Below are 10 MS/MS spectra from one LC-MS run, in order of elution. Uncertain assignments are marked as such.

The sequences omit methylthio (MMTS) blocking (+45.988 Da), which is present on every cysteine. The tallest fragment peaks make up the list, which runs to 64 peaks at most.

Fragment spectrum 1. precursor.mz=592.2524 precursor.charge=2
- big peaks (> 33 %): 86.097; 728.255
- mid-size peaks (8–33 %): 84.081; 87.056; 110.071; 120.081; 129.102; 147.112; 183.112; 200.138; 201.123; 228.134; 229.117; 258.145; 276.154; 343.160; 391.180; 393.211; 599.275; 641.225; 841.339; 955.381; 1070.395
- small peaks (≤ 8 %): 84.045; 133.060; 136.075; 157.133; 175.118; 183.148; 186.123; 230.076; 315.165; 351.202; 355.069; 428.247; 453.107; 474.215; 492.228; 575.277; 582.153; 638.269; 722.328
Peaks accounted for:
- imm(E-H2O), 84.045
- imm(K-NH3), 84.081
- imm(L/I), 86.097
- imm(N), 87.056
- y1-H2O, 129.102
- y1, 147.112
- int. NI-CO, 200.138
- a2, 201.123
- int. NI, 228.134
- b2, 229.117
- int. DN, 230.076
- y2-H2O, 258.145
- y2, 276.154
- a3, 315.165
- b3, 343.160
- y3, 391.180
- int. SCTD, 453.107
- y4-H2O, 474.215
- y4, 492.228
- y5, 641.225
- y6, 728.255
- y7, 841.339
- y8, 955.381
Sequences that fit:
  LDNISCTDEK | high, 99%
Mods: only the fixed ones
Formula: C46H78N12O20S2
Intensity explained: 79%
Source protein: LSM complex subunit LSM2 (LSM2, P38203)
Protein's organism: Saccharomyces cerevisiae

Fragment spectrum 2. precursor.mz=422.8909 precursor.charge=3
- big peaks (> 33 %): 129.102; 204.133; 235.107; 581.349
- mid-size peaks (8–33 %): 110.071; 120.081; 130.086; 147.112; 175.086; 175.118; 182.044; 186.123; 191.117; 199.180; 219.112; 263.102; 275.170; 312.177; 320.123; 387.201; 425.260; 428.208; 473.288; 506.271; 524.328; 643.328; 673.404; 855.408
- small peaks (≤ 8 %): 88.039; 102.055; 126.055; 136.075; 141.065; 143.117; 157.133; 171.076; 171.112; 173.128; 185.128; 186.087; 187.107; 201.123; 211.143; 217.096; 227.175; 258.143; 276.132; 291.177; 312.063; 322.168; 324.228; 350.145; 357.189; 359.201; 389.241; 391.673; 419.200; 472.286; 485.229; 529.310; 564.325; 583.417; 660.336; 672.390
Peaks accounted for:
- imm(D), 88.039
- imm(H), 110.071
- imm(F), 120.081
- y1, 175.118
- a2, 199.180
- b2, 227.175
- y5(2+), 322.168
- y7-H2O(2+), 419.200
- y7(2+), 428.208
- y8(2+), 485.229
- y4, 506.271
- y5, 643.328
- y7, 855.408
Sequences that fit:
  ILANPDHPFSR | high, 99%
Mods: none
Formula: C57H87N17O16
Intensity explained: 20%
Source protein: Putative protease AXL1 (AXL1, P40851)
Protein's organism: Saccharomyces cerevisiae

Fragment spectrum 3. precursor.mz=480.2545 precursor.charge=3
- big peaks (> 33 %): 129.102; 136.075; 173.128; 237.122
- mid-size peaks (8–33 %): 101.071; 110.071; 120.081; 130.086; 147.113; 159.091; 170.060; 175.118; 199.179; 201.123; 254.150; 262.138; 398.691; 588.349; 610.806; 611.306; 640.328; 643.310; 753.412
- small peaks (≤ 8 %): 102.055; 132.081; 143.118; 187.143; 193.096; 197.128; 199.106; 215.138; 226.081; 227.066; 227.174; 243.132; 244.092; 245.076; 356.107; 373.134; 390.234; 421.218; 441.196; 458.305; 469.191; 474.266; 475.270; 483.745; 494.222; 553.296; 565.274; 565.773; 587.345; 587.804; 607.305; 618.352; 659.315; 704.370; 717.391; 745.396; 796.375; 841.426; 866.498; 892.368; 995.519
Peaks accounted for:
- imm(Q), 101.071
- imm(E), 102.055
- y1-H2O, 129.102
- y1-NH3, 130.086
- imm(Y), 136.075
- y1, 147.113
- a2, 173.128
- int. IL-CO, 199.179
- b2, 201.123
- int. EI-CO, 215.138
- int. DE-H2O, 227.066
- int. IL, 227.174
- int. EI, 243.132
- int. QD, 244.092
- int. DE, 245.076
- y2, 262.138
- int. QDE, 373.134
- y3, 390.234
- int. SYKD, 494.222
- y4, 553.296
- y10-H2O(2+), 610.806
- y10-NH3(2+), 611.306
- y5, 640.328
- y6, 753.412
- y7, 866.498
Sequences that fit:
  SLQDEILSYKDK | high, 99%
Mods: none
Formula: C63H103N15O23
Intensity explained: 59%
Source protein: Intracellular protein transport protein USO1 (USO1, P25386)
Protein's organism: Saccharomyces cerevisiae

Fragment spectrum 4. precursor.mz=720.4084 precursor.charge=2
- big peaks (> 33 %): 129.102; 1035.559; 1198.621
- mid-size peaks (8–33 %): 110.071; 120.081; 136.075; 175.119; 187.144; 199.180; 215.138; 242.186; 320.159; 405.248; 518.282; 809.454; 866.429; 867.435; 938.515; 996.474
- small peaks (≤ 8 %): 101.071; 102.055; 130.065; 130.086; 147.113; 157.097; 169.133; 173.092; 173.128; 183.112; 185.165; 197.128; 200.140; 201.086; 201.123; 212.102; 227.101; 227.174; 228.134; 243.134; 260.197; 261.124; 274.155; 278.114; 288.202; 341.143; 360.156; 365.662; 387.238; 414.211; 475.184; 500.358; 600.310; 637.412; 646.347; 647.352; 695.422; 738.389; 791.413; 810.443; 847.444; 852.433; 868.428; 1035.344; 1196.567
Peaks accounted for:
- imm(E), 102.055
- imm(F), 120.081
- imm(Y), 136.075
- y1, 175.119
- int. IL-CO, 199.180
- int. PE, 227.101
- int. IL, 227.174
- b2, 242.186
- int. YP, 261.124
- y2, 288.202
- int. PEN, 341.143
- b3-H2O, 387.238
- b3, 405.248
- y8(2+), 518.282
- y5, 695.422
- y7, 938.515
- y8, 1035.559
- y9, 1198.621
Sequences that fit:
  IKYPENFFILR | low, 60%
  IKYPENFFLLR | very low, 35%
Leucine and isoleucine cannot be told apart here.

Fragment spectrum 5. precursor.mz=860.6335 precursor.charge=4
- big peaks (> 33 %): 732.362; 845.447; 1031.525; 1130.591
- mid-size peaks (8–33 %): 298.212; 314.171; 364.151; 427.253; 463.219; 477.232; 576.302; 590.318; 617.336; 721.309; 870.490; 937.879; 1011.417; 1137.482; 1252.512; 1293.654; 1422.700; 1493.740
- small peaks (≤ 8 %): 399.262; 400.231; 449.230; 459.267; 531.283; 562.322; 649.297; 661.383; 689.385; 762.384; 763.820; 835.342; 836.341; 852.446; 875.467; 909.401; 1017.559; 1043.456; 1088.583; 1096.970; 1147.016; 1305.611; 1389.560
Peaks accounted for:
- y3, 400.231
- y6, 721.309
- y13(2+), 763.820
- y7, 836.341
- y17(2+), 937.879
- y18(2+), 1011.417
- y10, 1137.482
- y21(2+), 1147.016
- y11, 1252.512
- b12, 1305.611
- y12, 1389.560
Sequences that fit:
  NVDTIDKM[+15.9949]DVTGLFGGSFHHDGPFDACTPQR | fairly high, 90%
Mods: oxidation on M8
Formula: C147H219N41O49S3
Intensity explained: 15%
Source protein: Uncharacterized protein YHR097C (YHR097C, P38809)
Protein's organism: Saccharomyces cerevisiae

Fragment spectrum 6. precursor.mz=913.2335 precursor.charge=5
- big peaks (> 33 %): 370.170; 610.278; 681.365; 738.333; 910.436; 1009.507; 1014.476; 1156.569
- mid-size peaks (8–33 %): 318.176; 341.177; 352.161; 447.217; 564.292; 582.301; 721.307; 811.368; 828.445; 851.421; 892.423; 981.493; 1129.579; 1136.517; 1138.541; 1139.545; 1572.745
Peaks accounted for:
- y3, 318.176
- int. PGSQ, 370.170
- y4, 447.217
- int. PFHTV, 582.301
- y5, 610.278
- int. PFHTVV, 681.365
- y6-NH3, 721.307
- y6, 738.333
- b7, 811.368
- y7, 851.421
- b8-H2O, 892.423
- b8, 910.436
- b9, 1009.507
- y8, 1014.476
- b10-NH3, 1139.545
- b10, 1156.569
- y13, 1572.745
Sequences that fit:
  DNVPFHTVVFPGSQLGTEENWTM[+15.9949]LHHLNTTEYLQYENGK | fairly high, 90%
Mods: oxidation on M23
Formula: C204H297N53O65S
Intensity explained: 87%
Source protein: Methionine--tRNA ligase, cytoplasmic (MES1, P00958)
Protein's organism: Saccharomyces cerevisiae

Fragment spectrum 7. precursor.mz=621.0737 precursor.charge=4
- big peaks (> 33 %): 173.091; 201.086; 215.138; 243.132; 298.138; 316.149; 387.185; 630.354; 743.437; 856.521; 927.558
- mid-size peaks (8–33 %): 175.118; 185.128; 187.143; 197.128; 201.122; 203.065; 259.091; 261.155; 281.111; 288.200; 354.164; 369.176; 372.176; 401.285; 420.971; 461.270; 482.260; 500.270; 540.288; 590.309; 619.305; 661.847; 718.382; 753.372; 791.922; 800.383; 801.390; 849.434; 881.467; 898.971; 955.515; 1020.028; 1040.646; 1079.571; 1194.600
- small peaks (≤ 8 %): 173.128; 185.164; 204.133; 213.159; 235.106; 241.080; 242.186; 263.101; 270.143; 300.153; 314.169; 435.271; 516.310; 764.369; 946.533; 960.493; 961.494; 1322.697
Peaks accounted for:
- a2, 173.091
- b2, 201.086
- y2, 204.133
- y3, 261.155
- b3, 314.169
- int. ELE-H2O, 354.164
- int. ELE, 372.176
- y5, 461.270
- y10(2+), 540.288
- y6, 590.309
- int. PTKYE, 619.305
- y12(2+), 661.847
- y13(2+), 718.382
- y7, 753.372
- y14(2+), 791.922
- y15(2+), 849.434
- y8, 881.467
- y16(2+), 898.971
- y17(2+), 955.515
- y18(2+), 1020.028
- y10, 1079.571
- y11, 1194.600
- y12, 1322.697
Sequences that fit:
  AELEEIVDFLKDPTKYESLGGK | high, 99%
Mods: none
Formula: C112H177N25O38
Intensity explained: 29%
Source protein: Mitochondrial inner membrane i-AAA protease supercomplex subunit YME1 (YME1, P32795)
Protein's organism: Saccharomyces cerevisiae
Probably co-isolated: DSLALINDLLR [z=2] - y1 175.118, b2 203.065, y2 288.200, b3 316.149, b4 387.185, y3 401.285, b5 500.270, y4 516.310, y5 630.354, y6 743.437, y7 856.521, y8 927.558, y9 1040.646

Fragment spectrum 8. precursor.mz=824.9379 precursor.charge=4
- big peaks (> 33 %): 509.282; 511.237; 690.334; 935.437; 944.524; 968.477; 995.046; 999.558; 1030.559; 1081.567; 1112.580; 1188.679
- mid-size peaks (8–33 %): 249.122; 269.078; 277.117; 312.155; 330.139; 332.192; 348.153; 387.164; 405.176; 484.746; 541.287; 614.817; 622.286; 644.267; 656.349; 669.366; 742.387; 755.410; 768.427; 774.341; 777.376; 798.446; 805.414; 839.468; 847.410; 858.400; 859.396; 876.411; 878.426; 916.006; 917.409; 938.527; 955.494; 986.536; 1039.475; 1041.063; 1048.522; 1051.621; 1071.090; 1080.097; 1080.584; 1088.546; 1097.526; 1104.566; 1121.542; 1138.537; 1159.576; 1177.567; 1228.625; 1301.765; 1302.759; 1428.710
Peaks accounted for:
- b3-H2O, 330.139
- b3, 348.153
- b6-H2O, 644.267
- y7, 669.366
- y8, 768.427
- y9, 839.468
- b8-H2O, 858.400
- b8-H2O+i, 859.396
- b8, 876.411
- y19(2+), 916.006
- y10, 938.527
- y20(2+), 944.524
- y21-NH3(2+), 986.536
- y21(2+), 995.046
- y22(2+), 1030.559
- b9, 1039.475
- y11, 1051.621
- y23-H2O(2+), 1071.090
- y23(2+), 1080.097
- b10, 1138.537
- y12, 1188.679
- y13, 1301.765
- y13+i, 1302.759
Sequences that fit:
  EAFENAITYVVATGGSTNAVLHLVAVAHSAGVK | fairly high, 90%
Mods: none
Formula: C147H234N40O46
Intensity explained: 36%
Source protein: Dihydroxy-acid dehydratase, mitochondrial (ILV3, P39522)
Protein's organism: Saccharomyces cerevisiae

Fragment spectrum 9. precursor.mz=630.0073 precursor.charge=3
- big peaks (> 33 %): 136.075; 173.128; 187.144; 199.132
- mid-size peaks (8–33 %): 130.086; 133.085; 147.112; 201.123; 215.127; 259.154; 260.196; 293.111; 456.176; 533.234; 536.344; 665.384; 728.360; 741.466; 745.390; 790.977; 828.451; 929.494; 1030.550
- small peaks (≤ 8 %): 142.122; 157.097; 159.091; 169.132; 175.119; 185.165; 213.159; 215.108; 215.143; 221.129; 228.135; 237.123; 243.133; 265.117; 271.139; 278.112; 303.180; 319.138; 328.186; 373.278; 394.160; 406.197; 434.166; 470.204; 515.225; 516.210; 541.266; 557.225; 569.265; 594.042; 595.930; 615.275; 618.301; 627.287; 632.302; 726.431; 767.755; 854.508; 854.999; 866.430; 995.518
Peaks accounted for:
- y1-NH3, 130.086
- imm(Y), 136.075
- y1, 147.112
- b2, 157.097
- int. VL-CO, 185.165
- y3(2+), 187.144
- int. VL, 213.159
- int. TY-CO, 237.123
- y2, 260.196
- int. TY, 265.117
- b3, 271.139
- int. YE, 293.111
- int. GNF, 319.138
- int. DVL, 328.186
- y3, 373.278
- int. TYE, 394.160
- int. EYI, 406.197
- int. GNFD, 434.166
- int. YEY, 456.176
- b5-H2O, 515.225
- b5-NH3, 516.210
- b5, 533.234
- y4, 536.344
- int. TYEY, 557.225
- b6-NH3, 615.275
- b6, 632.302
- y5, 665.384
- b7-NH3, 728.360
- b7, 745.390
- y6, 828.451
- y7, 929.494
- y8, 1030.550
Sequences that fit:
  VGNFDVLLTTYEYIIK | high, 99%
Mods: none
Formula: C90H138N18O26
Intensity explained: 54%
Source protein: Nuclear protein STH1/NPS1 (STH1, P32597)
Protein's organism: Saccharomyces cerevisiae

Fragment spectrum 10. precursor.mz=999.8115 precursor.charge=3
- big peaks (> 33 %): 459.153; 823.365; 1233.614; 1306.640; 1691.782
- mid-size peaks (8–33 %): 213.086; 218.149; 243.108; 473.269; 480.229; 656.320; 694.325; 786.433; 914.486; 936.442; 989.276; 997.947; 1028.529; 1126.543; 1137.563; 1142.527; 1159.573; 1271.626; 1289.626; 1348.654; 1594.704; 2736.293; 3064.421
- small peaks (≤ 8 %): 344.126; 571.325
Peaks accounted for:
- int. PD, 213.086
- y2, 218.149
- int. QN, 243.108
- int. PDM, 344.126
- int. PDMD, 459.153
- y4, 480.229
- b6-NH3, 656.320
- y6, 694.325
- b7, 786.433
- y7, 823.365
- b8, 914.486
- y8, 936.442
- b9, 1028.529
- b10, 1159.573
- y11, 1233.614
- b11-NH3, 1289.626
- b11, 1306.640
- y12, 1348.654
- y14, 1594.704
- y15, 1691.782
- y24-H2O, 2736.293
Sequences that fit:
  KDTLNTLQNMFPDMDPSLIEDVCIAK | high, 99%
Mods: only the fixed ones
Formula: C128H209N31O43S4
Intensity explained: 84%
Source protein: Vacuolar protein sorting-associated protein 9 (VPS9, P54787)
Protein's organism: Saccharomyces cerevisiae

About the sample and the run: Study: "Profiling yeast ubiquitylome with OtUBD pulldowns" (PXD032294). Origin (species): Saccharomyces cerevisiae. Sample conditions: material: whole cell lysate, affinity pulldown eluate; medium: YPD; time: mid-exponential phase. The peptides result from digestion with trypsin. Which instrument? Q Exactive.